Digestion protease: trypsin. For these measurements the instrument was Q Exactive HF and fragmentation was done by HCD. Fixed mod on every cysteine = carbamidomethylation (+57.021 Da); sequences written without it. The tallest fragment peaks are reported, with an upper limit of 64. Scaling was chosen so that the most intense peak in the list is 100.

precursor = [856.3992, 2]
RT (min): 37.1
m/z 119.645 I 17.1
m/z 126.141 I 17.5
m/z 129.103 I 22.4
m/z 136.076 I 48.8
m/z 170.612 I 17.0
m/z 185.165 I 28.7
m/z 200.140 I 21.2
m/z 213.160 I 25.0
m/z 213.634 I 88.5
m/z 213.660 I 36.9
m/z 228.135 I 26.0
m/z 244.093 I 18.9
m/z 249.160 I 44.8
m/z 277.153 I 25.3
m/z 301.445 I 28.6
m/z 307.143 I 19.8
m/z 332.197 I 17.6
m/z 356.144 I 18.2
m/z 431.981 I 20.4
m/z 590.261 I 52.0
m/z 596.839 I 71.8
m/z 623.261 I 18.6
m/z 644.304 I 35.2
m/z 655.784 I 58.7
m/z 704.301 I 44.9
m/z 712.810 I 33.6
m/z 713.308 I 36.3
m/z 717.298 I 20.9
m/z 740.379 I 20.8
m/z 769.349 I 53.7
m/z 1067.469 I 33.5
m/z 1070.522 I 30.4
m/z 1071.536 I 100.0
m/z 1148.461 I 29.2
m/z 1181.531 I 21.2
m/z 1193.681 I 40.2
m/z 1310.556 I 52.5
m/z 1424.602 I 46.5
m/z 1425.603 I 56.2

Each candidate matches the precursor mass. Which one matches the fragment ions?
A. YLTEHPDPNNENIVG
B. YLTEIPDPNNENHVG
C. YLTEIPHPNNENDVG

Chosen: A (YLTEHPDPNNENIVG). How many b and y ions does each candidate match? 9 for A, 2 for B and 2 for C.

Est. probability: 0.99
Peak assignments: imm Y at 136.076 | a2 at 249.160 | b2 at 277.153 | b5 at 644.304 | b11(2+) at 655.784 | b12-NH3(2+) at 704.301 | b12(2+) at 712.810 | b12(2+) M+1 at 713.308 | b13(2+) at 769.349 | b9 at 1067.469 | b10 at 1181.531 | b11 at 1310.556 | b12 at 1424.602 | b12 M+1 at 1425.603